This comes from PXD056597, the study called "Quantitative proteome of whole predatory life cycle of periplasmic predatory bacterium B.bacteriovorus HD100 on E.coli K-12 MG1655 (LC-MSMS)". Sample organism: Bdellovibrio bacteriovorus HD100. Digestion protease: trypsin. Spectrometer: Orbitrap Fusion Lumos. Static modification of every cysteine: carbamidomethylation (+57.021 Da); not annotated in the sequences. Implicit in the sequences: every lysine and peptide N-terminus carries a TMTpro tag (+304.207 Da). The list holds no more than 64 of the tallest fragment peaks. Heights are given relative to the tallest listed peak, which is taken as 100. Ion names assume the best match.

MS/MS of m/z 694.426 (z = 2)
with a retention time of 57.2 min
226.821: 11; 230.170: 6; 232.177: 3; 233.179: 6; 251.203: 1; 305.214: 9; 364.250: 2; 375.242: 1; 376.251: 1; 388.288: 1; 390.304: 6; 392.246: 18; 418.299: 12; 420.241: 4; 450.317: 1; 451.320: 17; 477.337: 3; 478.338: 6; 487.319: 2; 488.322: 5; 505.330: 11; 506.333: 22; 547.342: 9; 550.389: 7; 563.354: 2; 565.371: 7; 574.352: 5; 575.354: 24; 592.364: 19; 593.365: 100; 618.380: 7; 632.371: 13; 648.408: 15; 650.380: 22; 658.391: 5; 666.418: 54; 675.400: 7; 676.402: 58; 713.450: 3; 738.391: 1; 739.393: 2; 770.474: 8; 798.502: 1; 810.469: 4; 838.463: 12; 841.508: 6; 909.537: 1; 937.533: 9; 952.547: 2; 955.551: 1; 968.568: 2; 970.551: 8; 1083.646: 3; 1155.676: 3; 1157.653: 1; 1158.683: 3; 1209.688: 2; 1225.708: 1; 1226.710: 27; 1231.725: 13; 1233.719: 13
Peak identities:
m/z 451.320: y1+
m/z 550.389: y2+
m/z 713.450: y3+
m/z 770.474: y4+
m/z 841.508: y5+
m/z 970.551: y6+
m/z 418.299: b1+
m/z 547.342: b2+
m/z 618.380: b3+
m/z 675.400: b4+
m/z 838.463: b5+
m/z 937.533: b6+
m/z 952.547: y6-H2O+
m/z 390.304: a1+
m/z 810.469: a5+
m/z 909.537: a6+
m/z 305.214: cleaved tag
Candidate: IEAGYVK, 0.99
Modifications: only the fixed ones
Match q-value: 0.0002
Protein: Electron transfer flavoprotein-ubiquinone oxidoreductase (etf-QO, Q6MPB3)
Organism: Bdellovibrio bacteriovorus